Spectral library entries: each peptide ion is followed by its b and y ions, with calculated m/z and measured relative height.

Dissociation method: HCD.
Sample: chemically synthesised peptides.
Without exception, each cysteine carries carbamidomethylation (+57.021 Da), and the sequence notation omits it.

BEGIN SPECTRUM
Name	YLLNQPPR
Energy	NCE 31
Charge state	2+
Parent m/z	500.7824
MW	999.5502
n,Product m/z,rel_int,ion
1,175.119,5,y1
2,272.172,4,y2
3,277.155,33,b2
4,306.167,1,y5^2+
5,362.709,1,y6^2+
6,369.224,34,y3
7,390.239,2,b3
8,419.251,1,y7^2+
9,497.283,14,y4
10,504.282,2,b4
11,611.326,50,y5
12,632.340,1,b5
13,724.410,100,y6
14,837.494,14,y7
END SPECTRUM

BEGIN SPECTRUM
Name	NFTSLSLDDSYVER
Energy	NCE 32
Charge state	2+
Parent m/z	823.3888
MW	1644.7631
n,Product m/z,rel_int,ion
1,175.119,21,y1
2,262.119,57,b2
3,304.162,7,y2
4,363.166,15,b3
5,403.230,8,y3
6,450.198,3,b4
7,563.282,1,b5
8,566.293,5,y4
9,650.314,1,b6
10,653.325,47,y5
11,768.352,34,y6
12,883.379,41,y7
13,996.463,34,y8
14,1083.495,100,y9
15,1196.579,29,y10
16,1283.611,51,y11
17,1384.659,43,y12
END SPECTRUM

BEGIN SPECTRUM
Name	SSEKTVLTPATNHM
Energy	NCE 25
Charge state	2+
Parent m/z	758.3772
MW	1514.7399
n,Product m/z,rel_int,ion
1,175.071,3,b2
2,287.117,20,y2
3,304.114,8,b3
4,401.160,12,y3
5,432.209,23,b4
6,502.208,9,y4
7,533.257,32,b5
8,573.245,5,y5
9,606.824,26,y11^2+
10,615.322,4,b12^2+
11,632.325,37,b6
12,670.298,100,y6
13,683.852,37,b13^2+
14,714.861,4,y13^2+
15,745.409,38,b7
16,771.345,74,y7
17,846.457,42,b8
18,884.429,62,y8
19,983.498,42,y9
20,1014.547,4,b10
21,1084.546,57,y10
22,1115.594,3,b11
23,1212.641,5,y11
24,1229.637,12,b12
END SPECTRUM

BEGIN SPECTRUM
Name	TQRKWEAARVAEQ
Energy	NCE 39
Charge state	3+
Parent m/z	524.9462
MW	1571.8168
n,Product m/z,rel_int,ion
1,147.076,26,y1
2,230.114,19,b2
3,257.658,2,b4^2+
4,350.698,26,b5^2+
5,386.215,26,b3
6,415.219,15,b6^2+
7,450.738,8,b7^2+
8,486.257,3,b8^2+
9,514.310,47,b4
10,564.307,44,b9^2+
11,602.326,5,y5
12,613.841,19,b10^2+
13,649.360,48,b11^2+
14,672.363,21,y11^2+
15,673.363,31,y6
16,700.389,100,b5
17,713.881,97,b12^2+
18,736.392,12,y12^2+
19,744.400,58,y7
20,829.432,10,b6
21,873.442,27,y8
22,900.469,2,b7
23,971.506,3,b8
24,1059.522,6,y9
25,1187.617,1,y10
END SPECTRUM

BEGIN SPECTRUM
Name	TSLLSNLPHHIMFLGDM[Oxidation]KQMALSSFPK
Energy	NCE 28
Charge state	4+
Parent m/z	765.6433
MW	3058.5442
n,Product m/z,rel_int,ion
1,147.113,28,y1
2,189.087,39,b2
3,244.166,52,y2
4,302.171,42,b3
5,391.234,7,y3
6,415.255,8,b4
7,478.266,5,y4
8,565.298,9,y5
9,607.338,5,b11^2+
10,642.328,21,y11^2+
11,678.382,13,y6
12,699.682,8,y18^3+
13,699.841,8,y12^2+
14,727.371,5,b19^3+
15,728.352,20,y13^2+
16,729.414,5,b7
17,745.369,15,y19^3+
18,749.419,14,y7
19,777.720,38,y20^3+
20,784.894,5,y14^2+
21,815.414,15,y21^3+
22,853.429,19,y22^3+
23,858.428,23,y15^2+
24,861.436,31,b23^3+
25,880.460,18,y8
26,882.439,100,y23^3+
27,888.959,9,b16^2+
28,890.446,14,b24^3+
29,920.134,54,y24^3+
30,923.949,17,y16^2+
31,939.469,7,b25^3+
32,957.829,29,y25^3+
33,962.476,10,b17^2+
34,980.491,7,y17^2+
35,986.839,10,y26^3+
36,1008.518,19,y9
37,1026.524,11,b18^2+
38,1049.020,9,y18^2+
39,1166.076,20,y20^2+
40,1222.618,10,y21^2+
END SPECTRUM

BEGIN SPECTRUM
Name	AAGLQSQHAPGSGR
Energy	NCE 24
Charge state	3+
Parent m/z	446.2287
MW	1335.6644
n,Product m/z,rel_int,ion
1,143.081,16,b2
2,200.103,8,b3
3,237.127,3,y5^2+
4,313.187,2,b4
5,341.175,3,y7^2+
6,376.194,1,y4
7,397.201,3,b8^2+
8,405.204,2,y8^2+
9,432.720,1,b9^2+
10,448.720,15,y9^2+
11,473.247,22,y5
12,512.750,24,y10^2+
13,544.284,5,y6
14,569.292,8,y11^2+
15,597.802,100,y12^2+
16,633.321,16,y13^2+
17,681.343,4,y7
18,896.433,2,y9
END SPECTRUM

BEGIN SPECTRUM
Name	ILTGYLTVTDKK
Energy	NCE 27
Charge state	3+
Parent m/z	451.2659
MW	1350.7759
n,Product m/z,rel_int,ion
1,147.113,38,y1
2,227.175,31,b2
3,275.208,23,y2
4,346.203,8,y6^2+
5,484.277,18,y8^2+
6,491.282,32,y4
7,512.787,24,y9^2+
8,548.308,9,b5
9,563.311,100,y10^2+
10,590.351,27,y5
11,619.853,53,y11^2+
12,691.398,47,y6
13,804.483,21,y7
END SPECTRUM

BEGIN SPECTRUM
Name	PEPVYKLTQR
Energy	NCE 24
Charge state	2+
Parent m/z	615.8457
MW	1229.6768
n,Product m/z,rel_int,ion
1,175.119,1,y1
2,227.103,16,b2
3,423.224,4,b4
4,502.798,100,y8^2+
5,517.309,4,y4
6,567.319,5,y9^2+
7,586.287,1,b5
8,645.404,4,y5
9,714.382,1,b6
10,808.468,8,y6
11,827.466,1,b7
12,1004.589,23,y8
END SPECTRUM

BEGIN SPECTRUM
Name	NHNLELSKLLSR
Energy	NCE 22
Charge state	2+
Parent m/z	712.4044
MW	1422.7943
n,Product m/z,rel_int,ion
1,175.119,9,y1
2,252.109,100,b2
3,262.151,12,y2
4,366.152,13,b3
5,375.235,9,y3
6,479.236,31,b4
7,488.319,13,y4
8,608.279,15,b5
9,655.383,42,y11^2+
10,721.363,10,b6
11,816.530,32,y7
12,936.490,12,b8
13,945.573,31,y8
14,1058.657,44,y9
15,1172.700,85,y10
END SPECTRUM

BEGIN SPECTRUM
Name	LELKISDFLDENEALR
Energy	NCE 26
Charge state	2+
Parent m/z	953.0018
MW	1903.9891
n,Product m/z,rel_int,ion
1,175.119,22,y1
2,243.134,30,b2
3,288.203,6,y2
4,356.218,24,b3
5,359.240,5,y3
6,484.313,18,b4
7,488.283,4,y4
8,597.397,55,b5
9,602.326,8,y5
10,684.429,7,b6
11,731.368,23,y6
12,775.396,37,y13^2+
13,799.456,26,b7
14,831.938,58,y14^2+
15,846.395,27,y7
16,946.524,6,b8
17,959.479,22,y8
18,1106.548,36,y9
19,1221.575,18,y10
20,1308.607,100,y11
21,1421.691,40,y12
22,1549.786,5,y13
END SPECTRUM

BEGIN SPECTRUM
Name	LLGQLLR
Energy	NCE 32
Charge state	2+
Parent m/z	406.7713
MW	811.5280
n,Product m/z,rel_int,ion
1,175.119,10,y1
2,227.175,8,b2
3,265.176,1,y4^2+
4,284.197,1,b3
5,288.203,3,y2
6,350.229,1,y6^2+
7,401.287,6,y3
8,412.255,2,b4
9,525.340,1,b5
10,529.346,4,y4
11,586.367,100,y5
12,699.451,27,y6
END SPECTRUM

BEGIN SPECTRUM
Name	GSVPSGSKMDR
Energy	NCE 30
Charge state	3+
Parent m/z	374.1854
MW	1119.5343
n,Product m/z,rel_int,ion
1,145.061,11,b2
2,175.119,39,y1
3,275.144,1,y4^2+
4,290.146,4,y2
5,318.660,2,y5^2+
6,347.171,13,y6^2+
7,390.687,51,y7^2+
8,421.186,16,y3
9,439.213,100,y8^2+
10,488.748,5,y9^2+
11,549.281,7,y4
12,636.313,9,y5
13,693.335,46,y6
14,780.367,82,y7
15,877.420,5,y8
END SPECTRUM

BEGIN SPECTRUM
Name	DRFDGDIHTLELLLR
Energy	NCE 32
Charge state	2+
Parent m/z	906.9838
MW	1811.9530
n,Product m/z,rel_int,ion
1,175.119,35,y1
2,272.135,9,b2
3,288.203,5,y2
4,401.287,4,y3
5,419.204,9,b3
6,478.715,3,b8^2+
7,497.806,3,y8^2+
8,514.371,19,y4
9,529.239,8,b9^2+
10,534.231,54,b4
11,585.781,3,b10^2+
12,591.252,8,b5
13,640.372,3,y11^2+
14,643.414,4,y5
15,650.302,32,b11^2+
16,706.279,63,b6
17,706.844,20,b12^2+
18,756.498,4,y6
19,763.386,9,b13^2+
20,771.420,5,y13^2+
21,819.363,4,b7
22,819.928,4,b14^2+
23,849.470,100,y14^2+
24,857.545,11,y7
25,956.422,5,b8
26,994.604,14,y8
27,1057.470,1,b9
28,1107.688,53,y9
29,1170.554,2,b10
30,1222.715,3,y10
31,1279.737,36,y11
32,1299.596,9,b11
33,1394.764,5,y12
34,1412.680,3,b12
35,1525.765,3,b13
36,1541.832,9,y13
37,1638.849,8,b14
END SPECTRUM